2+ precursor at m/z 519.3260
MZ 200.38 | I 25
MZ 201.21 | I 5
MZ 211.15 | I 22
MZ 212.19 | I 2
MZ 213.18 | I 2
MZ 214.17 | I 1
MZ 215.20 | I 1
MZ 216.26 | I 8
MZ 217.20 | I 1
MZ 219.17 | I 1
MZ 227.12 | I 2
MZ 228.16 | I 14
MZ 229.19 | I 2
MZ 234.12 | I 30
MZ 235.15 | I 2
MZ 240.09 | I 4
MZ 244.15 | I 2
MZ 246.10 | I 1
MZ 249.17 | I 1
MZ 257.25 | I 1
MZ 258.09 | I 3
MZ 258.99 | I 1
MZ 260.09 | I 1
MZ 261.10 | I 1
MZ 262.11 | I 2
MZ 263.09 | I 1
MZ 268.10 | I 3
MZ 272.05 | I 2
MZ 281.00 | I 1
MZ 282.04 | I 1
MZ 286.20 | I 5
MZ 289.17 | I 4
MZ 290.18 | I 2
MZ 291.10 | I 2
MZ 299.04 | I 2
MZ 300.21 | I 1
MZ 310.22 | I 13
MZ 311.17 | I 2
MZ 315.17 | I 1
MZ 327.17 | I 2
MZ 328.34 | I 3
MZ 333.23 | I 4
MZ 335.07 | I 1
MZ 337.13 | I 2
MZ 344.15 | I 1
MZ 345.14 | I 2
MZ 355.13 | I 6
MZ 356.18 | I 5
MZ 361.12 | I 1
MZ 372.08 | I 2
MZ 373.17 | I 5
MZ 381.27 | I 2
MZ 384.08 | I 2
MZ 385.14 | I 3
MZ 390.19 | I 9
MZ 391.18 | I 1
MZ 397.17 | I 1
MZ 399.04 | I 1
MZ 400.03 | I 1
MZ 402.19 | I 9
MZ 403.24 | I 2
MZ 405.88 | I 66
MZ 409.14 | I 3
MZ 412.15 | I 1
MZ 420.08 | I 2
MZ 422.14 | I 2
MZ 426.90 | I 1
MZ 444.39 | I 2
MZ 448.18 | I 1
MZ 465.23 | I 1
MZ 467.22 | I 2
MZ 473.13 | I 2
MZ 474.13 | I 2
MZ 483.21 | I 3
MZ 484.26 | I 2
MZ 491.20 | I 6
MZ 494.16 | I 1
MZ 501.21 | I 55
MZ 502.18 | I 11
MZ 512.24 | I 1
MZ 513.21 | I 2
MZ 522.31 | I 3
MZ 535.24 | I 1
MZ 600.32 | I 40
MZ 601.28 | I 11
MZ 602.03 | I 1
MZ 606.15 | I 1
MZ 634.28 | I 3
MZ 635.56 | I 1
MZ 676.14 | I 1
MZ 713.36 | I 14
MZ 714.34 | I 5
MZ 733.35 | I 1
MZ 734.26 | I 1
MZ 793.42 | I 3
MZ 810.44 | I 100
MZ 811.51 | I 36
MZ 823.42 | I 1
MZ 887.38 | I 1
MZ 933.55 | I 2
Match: NIPLVVLNR
Conf.: near certain, 98%
PTMs: none
Theoretical neutral mass: 1036.6393 Da
Precursor error: -1.8 ppm
Bonds covered: 6 of 8
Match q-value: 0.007
Protein match: Probable HTH-type transcriptional repressor ExuR (exuR, Q9JMQ1)
Residues: 137-145
Order not shown by the fragments: N1-I2, N8-R9
Fragment annotation: y7 = 810.44 | y7 2+ = 405.88 | y4 = 501.21 | y5 = 600.32 | y7 13C = 811.51 | b2-NH3 = 211.15 | y6 = 713.36 | b2 = 228.16 | y5 13C = 601.28 | y4 13C = 502.18 | y3 = 402.19 | y6 13C = 714.34 | y2 = 289.17 | y7-NH3 = 793.42 | y4-H2O = 483.21 | y3-NH3 = 385.14 | y3 13C = 403.24

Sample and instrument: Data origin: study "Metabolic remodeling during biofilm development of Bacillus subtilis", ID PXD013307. This one is from Bacillus subtilis subsp. subtilis NCIB 3610 = ATCC 6051 = DSM 10. Experimental condition: strain: NCIB 3610; material: pellicle biofilm cells; time: 28 h. Proteins were cut into peptides with trypsin. Peptides were fragmented with HCD. Low-resolution MS/MS; allow 0.5 m/z on fragment masses.